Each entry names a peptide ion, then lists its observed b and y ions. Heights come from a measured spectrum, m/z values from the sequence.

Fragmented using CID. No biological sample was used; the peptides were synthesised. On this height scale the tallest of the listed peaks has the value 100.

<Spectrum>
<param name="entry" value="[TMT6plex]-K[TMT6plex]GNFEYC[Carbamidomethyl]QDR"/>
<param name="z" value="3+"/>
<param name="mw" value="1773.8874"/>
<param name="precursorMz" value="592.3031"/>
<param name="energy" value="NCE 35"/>
<Mz>800.895 517.805 679.352 741.298 743.382 379.750 599.337 175.119 578.235 453.284 870.341 294.218 509.208 1017.409 1188.474 322.728 418.204 1034.604 1197.667</Mz>
<height>100 29 12 9 9 7 7 6 5 4 3 2 2 2 2 1 1 1 1</height>
<label>"b9(2+)" "b5(2+)" "b7(2+)" "y5" "b8(2+)" "b3(2+)" "b6(2+)" "y1" "y4" "b4(2+)" "y6" "b1(2+)" "y7(2+)" "y7" "y9" "b2(2+)" "y3" "b5" "b6"</label>
</Spectrum>

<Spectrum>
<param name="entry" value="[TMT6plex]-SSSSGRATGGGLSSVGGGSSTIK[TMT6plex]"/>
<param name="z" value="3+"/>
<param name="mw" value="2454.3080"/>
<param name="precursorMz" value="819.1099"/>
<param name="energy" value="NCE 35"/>
<Mz>935.536 760.897 376.276 789.408 711.363 983.985 797.436 1040.527 878.514 677.440 1070.064 746.912 889.945 667.847 846.429 1026.548 489.360 764.472 590.407 1034.604 933.461 983.032 791.421 624.331 1121.636 939.516 1077.549 1134.570 1208.668 567.789 396.214 539.278 578.298 635.320 689.891 832.954 911.005 963.506 1247.654 1334.686 1492.817 317.202 482.256 491.266 510.767 661.380 862.458 1020.527 1421.718 1520.787 404.234 431.733 468.272 517.806 561.322 718.401</Mz>
<height>100 59 50 43 41 37 35 31 30 28 28 26 26 22 22 22 20 20 19 17 15 15 13 11 11 9 9 9 9 7 6 6 6 6 6 6 6 6 6 6 6 4 4 4 4 4 4 4 4 4 2 2 2 2 2 2</height>
<label>"y8" "b15(2+)" "y1" "b16(2+)" "b14(2+)" "b21(2+)" "y16(2+)" "b22(2+)" "y7" "y4" "y22(2+)" "y15(2+)" "b19(2+)" "b13(2+)" "b18(2+)" "y21(2+)" "y2" "y5" "y3" "y9" "b20(2+)" "y20(2+)" "b6" "b12(2+)" "y10" "y19(2+)" "b10" "b11" "y11" "b11(2+)" "b6(2+)" "b10(2+)" "b4" "b5" "y13(2+)" "y17(2+)" "y18(2+)" "b8" "b12" "b13" "y15" "b1" "b8(2+)" "b3" "b9(2+)" "y12(2+)" "b7" "b9" "b14" "b15" "b2" "b7(2+)" "y8(2+)" "y9(2+)" "y10(2+)" "y14(2+)"</label>
</Spectrum>

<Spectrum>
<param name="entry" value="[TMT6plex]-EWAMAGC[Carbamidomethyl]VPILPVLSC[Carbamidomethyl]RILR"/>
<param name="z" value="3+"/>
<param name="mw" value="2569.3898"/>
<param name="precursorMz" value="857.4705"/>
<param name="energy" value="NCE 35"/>
<Mz>1106.599 912.521 978.041 1013.560 1134.527 1198.646 747.370 616.329 718.942 1035.459 877.002 818.407 1113.656 545.292 848.492 359.213 557.388 804.451 875.428 1142.104 670.416 768.476 613.874 717.419 459.271 1344.664 1436.877 1457.748 917.535 1085.562 1226.740 401.287 402.729 1016.603 1339.824 1554.801</Mz>
<height>100 52 52 50 50 50 46 44 44 40 38 34 32 24 22 20 20 20 18 18 16 16 10 10 8 8 8 8 6 6 6 4 4 4 4 4</height>
<label>"y19(2+)" "y16(2+)" "y17(2+)" "y18(2+)" "b8" "b19(2+)" "b4" "b3" "y12(2+)" "b7" "y15(2+)" "b5" "y9" "b2" "y14(2+)" "b1" "y4" "y6" "b6" "b18(2+)" "y11(2+)" "y13(2+)" "y10(2+)" "y5" "y7(2+)" "b10" "y12" "b11" "y7" "b17(2+)" "y10" "y3" "y6(2+)" "y8" "y11" "b12"</label>
</Spectrum>

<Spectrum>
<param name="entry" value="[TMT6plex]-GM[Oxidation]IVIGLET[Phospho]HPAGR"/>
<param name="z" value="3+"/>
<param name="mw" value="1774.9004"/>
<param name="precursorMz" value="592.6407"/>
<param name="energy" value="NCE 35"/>
<Mz>400.230 565.771 509.229 547.311 646.380 759.464 816.485 537.289 801.402 688.846 737.372 434.227 615.306 1017.451 671.848 718.303 772.891 480.719 745.365 269.148 847.346 175.119 929.569 1058.612 424.177 232.140 359.655 960.430 303.178 1130.535 287.192 200.619</Mz>
<height>100 82 52 51 51 39 34 30 30 24 22 17 17 16 15 15 14 13 12 11 11 10 10 10 8 7 7 6 5 5 4 2</height>
<label>"y4" "y10(2+)" "y9(2+)" "b3" "b4" "b5" "b6" "y5" "b13(2+)" "b10(2+)" "b11(2+)" "b2" "y11(2+)" "y9" "y12(2+)" "y6" "b12(2+)" "y8(2+)" "y13(2+)" "y5(2+)" "y7" "y1" "b7" "b8" "y7(2+)" "y2" "y6(2+)" "y8" "y3" "y10" "b1" "y4(2+)"</label>
</Spectrum>